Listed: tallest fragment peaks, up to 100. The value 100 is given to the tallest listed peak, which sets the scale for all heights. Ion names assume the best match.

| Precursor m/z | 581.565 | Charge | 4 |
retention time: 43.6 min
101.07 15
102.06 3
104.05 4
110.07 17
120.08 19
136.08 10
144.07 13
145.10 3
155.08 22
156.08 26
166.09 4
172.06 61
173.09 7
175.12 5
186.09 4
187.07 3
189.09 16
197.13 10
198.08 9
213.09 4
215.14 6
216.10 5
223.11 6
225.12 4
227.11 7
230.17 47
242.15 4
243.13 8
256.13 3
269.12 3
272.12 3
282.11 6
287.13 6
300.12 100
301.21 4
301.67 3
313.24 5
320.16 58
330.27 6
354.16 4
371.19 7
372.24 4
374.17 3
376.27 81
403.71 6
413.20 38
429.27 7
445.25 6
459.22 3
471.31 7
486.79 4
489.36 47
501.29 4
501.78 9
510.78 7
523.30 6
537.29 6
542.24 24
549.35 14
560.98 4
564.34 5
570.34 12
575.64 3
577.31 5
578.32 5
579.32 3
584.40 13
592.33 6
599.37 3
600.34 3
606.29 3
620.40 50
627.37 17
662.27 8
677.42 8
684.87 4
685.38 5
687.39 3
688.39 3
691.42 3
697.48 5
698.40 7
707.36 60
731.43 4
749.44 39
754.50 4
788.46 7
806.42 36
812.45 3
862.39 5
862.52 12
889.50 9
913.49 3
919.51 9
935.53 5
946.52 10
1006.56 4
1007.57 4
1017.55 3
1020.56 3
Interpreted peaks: 120.08 immonium F, 136.08 immonium Y, 166.09 y1, 223.11 y2, 230.17 cleaved tag, 269.12 int ATN-H2O, 287.13 int ATN, 301.21 b1, 320.16 y3, 372.24 b2, 429.27 b3, 445.25 y6++, 564.34 a4, 570.34 int PDK[+229.1629], 592.33 b4, 627.37 int GPDK[+229.1629], 677.42 y4, 707.36 b5, 806.42 b6, 889.50 y6, 919.51 b7, 946.52 y7, 1017.55 y8, 1020.56 b8
Best candidate: [+229.1629]-AAGYDVLTATNAGPDK[+229.1629]PGF (secure, 99%)
PTMs: a TMT 6/10/11-plex tag on the N-terminus and a TMT 6/10/11-plex tag on K16; Chemical formula: C99[13C]8H165N23[15N]2O32; Calculated mass: 2322.2262 Da; Share of listed intensity explained: 29%; Cleavages seen: 15 of 18

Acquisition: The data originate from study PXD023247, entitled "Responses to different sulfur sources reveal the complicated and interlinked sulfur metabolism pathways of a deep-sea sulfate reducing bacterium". Sample: Oceanidesulfovibrio marinus. Sample details: run type: fraction series; strain: CS1; material: cells. Digest: trypsin. Measured on Q Exactive Plus (HCD).